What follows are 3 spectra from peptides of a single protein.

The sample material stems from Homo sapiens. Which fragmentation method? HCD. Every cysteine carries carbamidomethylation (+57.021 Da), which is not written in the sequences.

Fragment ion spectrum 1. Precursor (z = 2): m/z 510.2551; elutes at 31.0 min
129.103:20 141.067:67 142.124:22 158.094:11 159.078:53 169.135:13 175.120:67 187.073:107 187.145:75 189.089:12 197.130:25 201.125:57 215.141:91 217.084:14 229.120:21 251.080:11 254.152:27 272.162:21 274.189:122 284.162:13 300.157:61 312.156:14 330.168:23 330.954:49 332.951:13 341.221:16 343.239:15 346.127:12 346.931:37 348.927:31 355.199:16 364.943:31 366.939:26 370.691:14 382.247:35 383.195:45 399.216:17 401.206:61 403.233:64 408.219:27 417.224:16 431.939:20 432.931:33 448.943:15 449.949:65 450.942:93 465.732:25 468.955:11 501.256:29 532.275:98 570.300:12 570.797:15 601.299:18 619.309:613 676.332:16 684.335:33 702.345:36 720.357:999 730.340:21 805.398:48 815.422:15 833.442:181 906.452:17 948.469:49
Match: ADITSEEVR
Confidence in the match: near certain, 99%
Matched peaks: [(175.120, "y1"), (274.189, "y2"), (403.233, "y3"), (532.275, "y4"), (619.309, "y5"), (720.357, "y6"), (833.442, "y7"), (417.224, "y7^2"), (948.469, "y8"), (187.073, "b2"), (300.157, "b3"), (401.206, "b4"), (158.094, "y1-NH3"), (601.299, "y5-H2O"), (702.345, "y6-H2O"), (408.219, "y7-H2O^2"), (465.732, "y8-H2O^2"), (383.195, "b4-H2O"), (159.078, "a2"), (272.162, "a3"), (501.256, "prec-H2O^2"), (187.145, "internal IT-CO"), (189.089, "internal TS"), (197.130, "internal IT-H2O"), (201.125, "internal DI-CO"), (215.141, "internal IT"), (217.084, "internal SE"), (229.120, "internal DI"), (312.156, "internal DIT-H2O"), (330.168, "internal DIT"), (346.127, "internal SEE")]

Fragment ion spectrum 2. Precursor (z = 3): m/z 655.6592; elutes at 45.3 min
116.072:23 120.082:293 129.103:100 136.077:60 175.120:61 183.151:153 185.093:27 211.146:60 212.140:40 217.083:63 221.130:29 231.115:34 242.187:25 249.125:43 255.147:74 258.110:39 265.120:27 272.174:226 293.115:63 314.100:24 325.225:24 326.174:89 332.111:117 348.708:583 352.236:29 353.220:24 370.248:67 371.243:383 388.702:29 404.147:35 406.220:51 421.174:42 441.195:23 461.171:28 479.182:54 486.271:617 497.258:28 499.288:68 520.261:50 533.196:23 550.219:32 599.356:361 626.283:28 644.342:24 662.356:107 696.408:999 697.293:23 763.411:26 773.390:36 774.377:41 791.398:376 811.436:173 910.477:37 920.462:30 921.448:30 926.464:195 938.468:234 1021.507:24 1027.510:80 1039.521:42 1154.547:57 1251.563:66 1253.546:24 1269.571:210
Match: KIQEYEFTDDPIDVPR
Confidence in the match: near certain, 99%
Matched peaks: [(175.120, "y1"), (272.174, "y2"), (371.243, "y3"), (486.271, "y4"), (599.356, "y5"), (696.408, "y6"), (348.708, "y6^2"), (811.436, "y7"), (406.220, "y7^2"), (926.464, "y8"), (1027.510, "y9"), (242.187, "b2"), (370.248, "b3"), (499.288, "b4"), (662.356, "b5"), (791.398, "b6"), (938.468, "b7"), (1039.521, "b8"), (520.261, "b8^2"), (1154.547, "b9"), (1269.571, "b10"), (255.147, "y2-NH3"), (352.236, "b3-H2O"), (353.220, "b3-NH3"), (644.342, "b5-H2O"), (773.390, "b6-H2O"), (774.377, "b6-NH3"), (920.462, "b7-H2O"), (921.448, "b7-NH3"), (1021.507, "b8-H2O"), (1251.563, "b10-H2O"), (626.283, "b10-H2O^2"), (910.477, "a7"), (183.151, "internal PI-CO"), (211.146, "internal PI"), (217.083, "internal TD"), (221.130, "internal FT-CO"), (231.115, "internal FT-H2O"), (249.125, "internal FT"), (258.110, "internal QE"), (265.120, "internal EY-CO"), (293.115, "internal EY"), (314.100, "internal TDD-H2O"), (326.174, "internal DPI"), (332.111, "internal TDD"), (421.174, "internal QEY"), (479.182, "internal FTDD"), (550.219, "internal QEYE"), (120.082, "imm F"), (136.077, "imm Y")]

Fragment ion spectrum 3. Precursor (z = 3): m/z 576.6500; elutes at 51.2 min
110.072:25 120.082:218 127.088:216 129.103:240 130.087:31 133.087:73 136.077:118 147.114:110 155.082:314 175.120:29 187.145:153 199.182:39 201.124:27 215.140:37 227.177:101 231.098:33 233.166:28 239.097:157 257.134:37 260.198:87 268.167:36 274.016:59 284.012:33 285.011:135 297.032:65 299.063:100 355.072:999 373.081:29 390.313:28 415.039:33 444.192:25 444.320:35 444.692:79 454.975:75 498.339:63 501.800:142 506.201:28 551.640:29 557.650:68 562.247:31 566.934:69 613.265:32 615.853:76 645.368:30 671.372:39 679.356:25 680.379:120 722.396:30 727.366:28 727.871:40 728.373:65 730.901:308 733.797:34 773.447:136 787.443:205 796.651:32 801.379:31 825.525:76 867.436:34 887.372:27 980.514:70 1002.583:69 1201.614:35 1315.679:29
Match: GPLTELDTKDVDALLK
Confidence in the match: very likely, 90%
Matched peaks: [(147.114, "y1"), (260.198, "y2"), (187.145, "y3^2"), (444.320, "y4"), (773.447, "y7"), (1002.583, "y9"), (501.800, "y9^2"), (615.853, "y11^2"), (680.379, "y12^2"), (730.901, "y13^2"), (787.443, "y14^2"), (557.650, "y15^3"), (155.082, "b2"), (268.167, "b3"), (129.103, "y1-H2O"), (130.087, "y1-NH3"), (671.372, "y12-H2O^2"), (722.396, "y13-NH3^2"), (127.088, "a2")]

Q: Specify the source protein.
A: Transcriptional adapter 3 (TADA3, O75528).

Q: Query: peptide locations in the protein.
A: KIQEYEFTDDPIDVPR (129-144), ADITSEEVR (163-171), GPLTELDTKDVDALLK (227-242).

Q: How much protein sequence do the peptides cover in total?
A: covered=41; length=432 residues; coverage=9%